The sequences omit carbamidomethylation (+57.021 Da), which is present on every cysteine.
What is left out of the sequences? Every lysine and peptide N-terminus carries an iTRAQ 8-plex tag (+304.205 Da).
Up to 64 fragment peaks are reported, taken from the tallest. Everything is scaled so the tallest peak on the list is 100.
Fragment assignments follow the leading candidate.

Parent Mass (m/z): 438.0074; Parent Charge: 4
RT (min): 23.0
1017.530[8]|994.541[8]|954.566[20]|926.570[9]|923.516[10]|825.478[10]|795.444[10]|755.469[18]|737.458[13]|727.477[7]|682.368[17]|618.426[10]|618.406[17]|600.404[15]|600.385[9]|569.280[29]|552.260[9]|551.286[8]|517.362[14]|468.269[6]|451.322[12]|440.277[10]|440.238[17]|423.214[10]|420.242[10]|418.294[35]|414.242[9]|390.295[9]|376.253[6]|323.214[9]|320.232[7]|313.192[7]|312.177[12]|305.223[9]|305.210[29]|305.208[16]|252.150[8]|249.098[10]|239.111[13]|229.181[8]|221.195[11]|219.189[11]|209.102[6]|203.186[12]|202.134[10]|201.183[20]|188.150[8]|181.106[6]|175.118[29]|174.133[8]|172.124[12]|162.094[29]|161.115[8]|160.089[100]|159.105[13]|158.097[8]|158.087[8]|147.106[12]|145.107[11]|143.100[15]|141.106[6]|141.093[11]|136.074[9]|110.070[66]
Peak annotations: H immonium 110.070, y1 175.118, intact tag 305.210, y2 312.177, a1 390.295, b1 418.294, y3-NH3 423.214, y3 440.238, b2 517.362, y4-NH3 552.260, y4 569.280, b3-H2O 600.404, b3 618.406, y5 682.368, a4 727.477, b4-H2O 737.458, b4 755.469, y6 795.444, y7 923.516, a6 926.570, b6 954.566, y8 994.541
First choice: IVTHAQLLEQHR
Reliability: very high
Next best: nothing close
Mods: only the fixed ones; Formula: C70[13C]7H129N24[15N]O21; Calculated mass: 1748.0000 Da; Error: +0.3 ppm; Backbone bonds with an ion: 11 of 11; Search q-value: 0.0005; Protein's organism: Mus musculus; Observed mass: 1748.000 Da; Order taken from the database: none

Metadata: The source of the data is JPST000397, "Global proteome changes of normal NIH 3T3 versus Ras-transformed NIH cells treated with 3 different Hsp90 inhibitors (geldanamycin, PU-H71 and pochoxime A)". Material from Mus musculus was analysed. The peptides come from proteins digested with trypsin. The mass spectrometer used for acquisition was TripleTOF 5600.